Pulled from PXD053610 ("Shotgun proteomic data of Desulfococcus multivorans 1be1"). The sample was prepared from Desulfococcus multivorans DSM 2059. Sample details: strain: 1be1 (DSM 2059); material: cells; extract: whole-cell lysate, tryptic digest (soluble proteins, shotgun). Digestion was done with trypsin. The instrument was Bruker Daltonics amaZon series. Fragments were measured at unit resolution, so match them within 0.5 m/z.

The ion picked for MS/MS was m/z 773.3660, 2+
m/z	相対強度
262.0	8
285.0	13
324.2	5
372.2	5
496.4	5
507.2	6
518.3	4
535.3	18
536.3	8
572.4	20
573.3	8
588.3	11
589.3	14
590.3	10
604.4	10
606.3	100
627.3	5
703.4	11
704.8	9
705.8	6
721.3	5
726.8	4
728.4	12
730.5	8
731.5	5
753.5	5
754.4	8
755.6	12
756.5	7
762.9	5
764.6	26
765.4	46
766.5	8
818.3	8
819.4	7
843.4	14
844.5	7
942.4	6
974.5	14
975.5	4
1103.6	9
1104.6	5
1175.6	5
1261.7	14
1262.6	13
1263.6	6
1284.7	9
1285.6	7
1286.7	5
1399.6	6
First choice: HFSAEGVDVVQDDK
Confidence: secure, 99%
Modifications: none | Molecular formula: C66H100N18O25 | Calculated mass: 1544.7107 Da | Cleavages seen: 10 of 13 | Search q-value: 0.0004 | Source protein: NADH:flavin oxidoreductase/NADH oxidase (dsmv_1144, S7VBX6) | Residues: 564-577 | Precursor neutral mass: 1544.717 Da | Residues whose order the peaks leave open: G6-V7, V10-D12
Fragment assignments: b2 = 285.0, b3 = 372.2, b5 = 572.4, b5 13C = 573.3, y5 = 604.4, y6 = 703.4, y13²⁺ = 704.8, b7 = 728.4, parent-H2O²⁺ = 764.6, y7 = 818.3, b8 = 843.4, b8 13C = 844.5, b9 = 942.4, y9 = 974.5, y9 13C = 975.5, y10 = 1103.6, y10 13C = 1104.6, y12 = 1261.7, y12 13C = 1262.6, b12 = 1284.7, b12 13C = 1285.6, b13 = 1399.6